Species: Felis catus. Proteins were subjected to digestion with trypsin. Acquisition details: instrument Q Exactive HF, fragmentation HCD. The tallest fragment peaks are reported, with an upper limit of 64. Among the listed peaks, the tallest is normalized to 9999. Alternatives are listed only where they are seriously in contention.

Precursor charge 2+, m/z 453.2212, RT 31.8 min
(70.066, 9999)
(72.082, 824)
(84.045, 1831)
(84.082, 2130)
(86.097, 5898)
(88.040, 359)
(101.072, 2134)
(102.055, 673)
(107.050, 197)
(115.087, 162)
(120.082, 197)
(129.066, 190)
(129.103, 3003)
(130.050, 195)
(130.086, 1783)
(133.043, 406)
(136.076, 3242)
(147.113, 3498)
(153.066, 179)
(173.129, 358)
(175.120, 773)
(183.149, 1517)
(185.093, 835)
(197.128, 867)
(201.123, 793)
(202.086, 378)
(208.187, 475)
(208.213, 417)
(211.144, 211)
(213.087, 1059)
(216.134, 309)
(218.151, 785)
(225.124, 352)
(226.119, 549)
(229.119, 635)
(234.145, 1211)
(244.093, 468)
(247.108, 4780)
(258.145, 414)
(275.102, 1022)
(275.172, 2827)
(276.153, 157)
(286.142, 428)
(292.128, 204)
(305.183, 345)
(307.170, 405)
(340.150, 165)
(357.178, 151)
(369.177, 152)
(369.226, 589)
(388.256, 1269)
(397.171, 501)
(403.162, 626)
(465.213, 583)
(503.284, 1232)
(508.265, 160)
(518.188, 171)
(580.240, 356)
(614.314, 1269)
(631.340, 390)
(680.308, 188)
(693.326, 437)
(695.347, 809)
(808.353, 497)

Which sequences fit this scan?
(pyro)-QYQDLGAK [very high, 99%]

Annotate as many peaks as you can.
  147.113 y(1) +K
  218.151 y(2) +A
  275.172 y(3) +G
  388.256 y(4) +L
  503.284 y(5) +D
  631.340 y(6) +Q
  275.102 b(2) +(pyro)-QY
  403.162 b(3) +Q
  518.188 b(4) +D
  129.103 y(1)-H2O
  130.086 y(1)-NH3
  201.123 y(2)-NH3
  258.145 y(3)-NH3
  614.314 y(6)-NH3
  307.170 y(6)-H2O²⁺
  84.045 a(1)
  247.108 a(2)
  129.066 GA internal
  229.119 DL internal
  244.093 QD internal
  286.142 DLG internal
  292.128 YQ internal
  357.178 QDL internal
  84.082 immonium K-NH3
  86.097 immonium L/I
  88.040 immonium D
  101.072 immonium Q
  136.076 immonium Y

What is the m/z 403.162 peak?
The ion b(3) accounts for m/z 403.162: the first 3 residues (QYQ), charge 1+.

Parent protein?
AAA+ ATPase domain-containing protein (AFG3L2, A0ABI7W9F3), residues 333 to 340.

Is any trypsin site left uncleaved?
None.

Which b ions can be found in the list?
b2, b3 and b4.